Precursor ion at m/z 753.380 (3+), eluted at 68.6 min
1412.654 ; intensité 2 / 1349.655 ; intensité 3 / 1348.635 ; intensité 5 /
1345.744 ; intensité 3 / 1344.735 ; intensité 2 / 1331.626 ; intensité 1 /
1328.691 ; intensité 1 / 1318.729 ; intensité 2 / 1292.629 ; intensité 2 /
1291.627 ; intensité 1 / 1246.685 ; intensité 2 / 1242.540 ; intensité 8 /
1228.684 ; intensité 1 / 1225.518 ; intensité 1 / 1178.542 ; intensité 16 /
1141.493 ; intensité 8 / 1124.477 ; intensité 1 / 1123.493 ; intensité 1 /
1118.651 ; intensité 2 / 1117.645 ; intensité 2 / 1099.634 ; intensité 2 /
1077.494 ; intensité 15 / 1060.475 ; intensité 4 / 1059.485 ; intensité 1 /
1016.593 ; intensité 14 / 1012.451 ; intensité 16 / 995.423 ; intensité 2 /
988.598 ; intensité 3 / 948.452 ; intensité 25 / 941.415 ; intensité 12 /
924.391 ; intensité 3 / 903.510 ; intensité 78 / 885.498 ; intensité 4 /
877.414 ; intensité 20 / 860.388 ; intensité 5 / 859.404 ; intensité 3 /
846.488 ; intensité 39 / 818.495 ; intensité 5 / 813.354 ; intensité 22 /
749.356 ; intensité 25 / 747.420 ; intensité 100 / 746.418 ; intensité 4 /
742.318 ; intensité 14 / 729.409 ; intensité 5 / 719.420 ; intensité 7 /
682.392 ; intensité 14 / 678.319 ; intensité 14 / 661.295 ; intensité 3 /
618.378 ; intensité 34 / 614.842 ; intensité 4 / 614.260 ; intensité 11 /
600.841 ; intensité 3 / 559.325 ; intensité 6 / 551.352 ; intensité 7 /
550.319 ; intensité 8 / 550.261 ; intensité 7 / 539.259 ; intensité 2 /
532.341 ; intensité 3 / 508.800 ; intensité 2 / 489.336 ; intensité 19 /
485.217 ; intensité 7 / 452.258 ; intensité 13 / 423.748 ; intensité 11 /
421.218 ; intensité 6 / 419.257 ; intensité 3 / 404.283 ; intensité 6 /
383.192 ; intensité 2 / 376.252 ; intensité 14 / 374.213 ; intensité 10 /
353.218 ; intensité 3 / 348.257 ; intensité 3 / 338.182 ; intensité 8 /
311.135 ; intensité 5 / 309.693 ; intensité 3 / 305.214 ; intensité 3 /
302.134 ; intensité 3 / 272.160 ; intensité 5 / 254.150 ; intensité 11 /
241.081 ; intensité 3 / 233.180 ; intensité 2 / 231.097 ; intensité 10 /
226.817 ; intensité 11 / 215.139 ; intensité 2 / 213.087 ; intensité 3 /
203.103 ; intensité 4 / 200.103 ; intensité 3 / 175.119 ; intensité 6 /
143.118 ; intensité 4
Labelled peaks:
747.420 b(4)
903.510 b(6)
846.488 b(5)
618.378 b(3)
749.356 y(6)-64
948.452 y(8)-64
813.354 y(6)
877.414 y(7)-64
489.336 b(2)
1178.542 y(10)-64
1012.451 y(8)
1077.494 y(9)-64
742.318 y(5)
1016.593 b(7)
376.252 b(1)
678.319 y(11)^2+
941.415 y(7)
254.150 GLT-18 internal
614.260 y(4)
231.097 TE internal
1141.493 y(9)
338.182 y(2)
1242.540 y(10)
550.261 y(4)-64
485.217 y(3)
175.119 y(1)
421.218 y(3)-64
729.409 b(4)-18
818.495 a(5)
272.160 GLT internal
885.498 b(6)-18
203.103 TE-28 internal
348.257 a(1)
200.103 AQ internal
302.134 TEA internal
924.391 y(7)-17
305.214 cleaved tag
988.598 a(7)
213.087 TE-18 internal
995.423 y(8)-17
1118.651 b(8) 13C
215.139 LT internal
1246.685 b(9)
1099.634 b(8)-18
1117.645 b(8)
1412.654 y(12)
1292.629 y(11)-64 13C
1225.518 y(10)-17
1291.627 y(11)-64
1228.684 b(9)-18
1123.493 y(9)-18
Top candidate: (tmtpro)-ALEEVGLTEAQAQEM(ox)YR
ID confidence: 0.99
Monoisotopic mass: 2257.1221 Da
Share of listed intensity explained: 79%
Order not shown by the fragments: none

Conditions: The protease used was trypsin. Mass spectrometer: Orbitrap Fusion Lumos.